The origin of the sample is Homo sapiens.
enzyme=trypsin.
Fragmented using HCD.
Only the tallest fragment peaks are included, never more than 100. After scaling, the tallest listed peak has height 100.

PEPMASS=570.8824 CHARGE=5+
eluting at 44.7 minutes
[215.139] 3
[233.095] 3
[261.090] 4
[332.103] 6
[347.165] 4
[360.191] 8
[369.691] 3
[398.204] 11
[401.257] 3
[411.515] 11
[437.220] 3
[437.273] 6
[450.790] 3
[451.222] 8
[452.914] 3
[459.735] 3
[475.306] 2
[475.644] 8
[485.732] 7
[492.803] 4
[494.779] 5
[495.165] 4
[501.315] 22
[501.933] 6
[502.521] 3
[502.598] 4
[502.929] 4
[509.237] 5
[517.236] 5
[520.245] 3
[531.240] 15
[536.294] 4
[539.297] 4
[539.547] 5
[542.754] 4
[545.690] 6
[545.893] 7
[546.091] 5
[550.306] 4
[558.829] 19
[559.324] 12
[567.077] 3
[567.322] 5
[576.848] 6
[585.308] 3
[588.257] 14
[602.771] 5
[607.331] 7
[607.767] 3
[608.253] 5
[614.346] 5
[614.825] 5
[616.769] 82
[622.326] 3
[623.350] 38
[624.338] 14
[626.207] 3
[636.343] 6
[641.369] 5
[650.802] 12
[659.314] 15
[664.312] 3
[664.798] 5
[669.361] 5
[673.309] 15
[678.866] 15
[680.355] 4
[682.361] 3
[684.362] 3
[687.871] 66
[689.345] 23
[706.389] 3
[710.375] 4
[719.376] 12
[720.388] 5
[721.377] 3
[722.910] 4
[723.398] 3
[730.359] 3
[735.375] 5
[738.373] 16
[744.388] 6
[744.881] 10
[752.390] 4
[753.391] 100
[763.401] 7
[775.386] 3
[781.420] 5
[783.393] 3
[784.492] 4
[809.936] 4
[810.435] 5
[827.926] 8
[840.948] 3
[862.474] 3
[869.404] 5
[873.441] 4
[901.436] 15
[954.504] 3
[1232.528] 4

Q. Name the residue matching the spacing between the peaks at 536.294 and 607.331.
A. The gap amounts to 71.037; the matching residue is alanine (A) at residue mass 71.037.

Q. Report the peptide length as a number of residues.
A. 23 residues in total.

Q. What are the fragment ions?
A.
y(6)^2+	401.257
y(7)^2+	450.790
y(8)^2+	501.315
y(9)^2+	558.829
y(10)^2+	623.350
y(11)^2+	687.871
y(12)^2+	753.391
y(12)^3+	502.598
y(13)^2+	809.936
b(4)	536.294
b(5)	607.331
b(6)	738.373
b(6)^2+	369.691
b(7)	901.436
b(7)^2+	451.222
b(8)^2+	531.240
b(9)^2+	588.257
b(10)	1232.528
b(10)^2+	616.769
b(10)^3+	411.515
b(11)^2+	673.309
y(8)-NH3^2+	492.803
y(10)-H2O^2+	614.346
y(11)-H2O^2+	678.866
y(12)-H2O^2+	744.388
y(12)-NH3^2+	744.881
b(10)-H2O^2+	607.767
b(10)-NH3^2+	608.253
b(11)-H2O^2+	664.312
b(11)-NH3^2+	664.798
a(2)	215.139
a(6)	710.375
a(7)	873.441
internal ME-CO	233.095
internal ME	261.090
internal C(cam)NG	332.103
internal YC(cam)NG	495.165
y(12)^3+ iso1	502.929
y(13)^2+ iso1	810.435

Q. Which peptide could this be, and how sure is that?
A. IERHAMYC(cam)NGLMEEDTVLTRRQK
Estimated probability: 99%

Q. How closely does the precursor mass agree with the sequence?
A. The deviation from the calculated m/z of 570.8820 is +0.7 ppm.

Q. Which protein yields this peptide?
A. BRCA1-A complex subunit RAP80 (UIMC1, Q96RL1), residues 517 to 539.

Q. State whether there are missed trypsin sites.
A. 3; cleavage was missed after R3, R20 and R21.

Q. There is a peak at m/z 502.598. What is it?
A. The peak at m/z 502.598 is y(12)^3+: the last 12 residues (MEEDTVLTRRQK), charge 3+.